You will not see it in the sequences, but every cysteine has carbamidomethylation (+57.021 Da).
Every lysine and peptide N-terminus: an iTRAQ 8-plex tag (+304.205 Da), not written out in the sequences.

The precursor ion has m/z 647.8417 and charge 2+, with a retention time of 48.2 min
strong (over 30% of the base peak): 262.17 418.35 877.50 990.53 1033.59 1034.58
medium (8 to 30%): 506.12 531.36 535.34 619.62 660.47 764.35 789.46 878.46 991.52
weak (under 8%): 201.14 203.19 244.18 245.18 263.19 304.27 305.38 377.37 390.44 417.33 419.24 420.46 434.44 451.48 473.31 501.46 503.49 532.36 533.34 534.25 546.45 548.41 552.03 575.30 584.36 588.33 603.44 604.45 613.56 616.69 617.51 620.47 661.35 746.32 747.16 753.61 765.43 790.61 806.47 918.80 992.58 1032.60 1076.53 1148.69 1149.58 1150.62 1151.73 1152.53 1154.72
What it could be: {"LLEEEDSR": "99%"}
PTMs: only the fixed ones; Formula: C47[13C]7H91N14[15N]O21; Calculated mass: 1293.6719 Da; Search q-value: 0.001; From protein: Uncharacterized protein RGD1310931_predicted (Ccdc124, A6K9Y9); Location: 73-80; Order not shown by the fragments: E5-D6, S7-R8
Peak labels: 1033.59 is b_6 | 262.17 is y_2 | 1034.58 is b_6 isotope | 877.50 is y_7 | 418.35 is b_1 | 764.35 is y_6 | 531.36 is b_2 | 878.46 is y_7 isotope | 789.46 is b_4 | 660.47 is b_3 | 506.12 is y_4 | 765.43 is y_6 isotope | 746.32 is y_6-H2O | 532.36 is b_2 isotope | 244.18 is y_2-H2O | 661.35 is b_3 isotope | 419.24 is b_1 isotope | 390.44 is a_1 | 790.61 is b_4 isotope | 503.49 is a_2

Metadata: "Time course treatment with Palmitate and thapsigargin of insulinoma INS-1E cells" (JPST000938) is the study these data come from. Material from Rattus rattus was analysed. The sample: material: INS-1E insulinoma cells; strain: INS-1E. Digested with trypsin. Instrument used: LTQ Orbitrap Velos. Fragmentation used: CID. The fragment scans are low resolution (about ±0.5 m/z).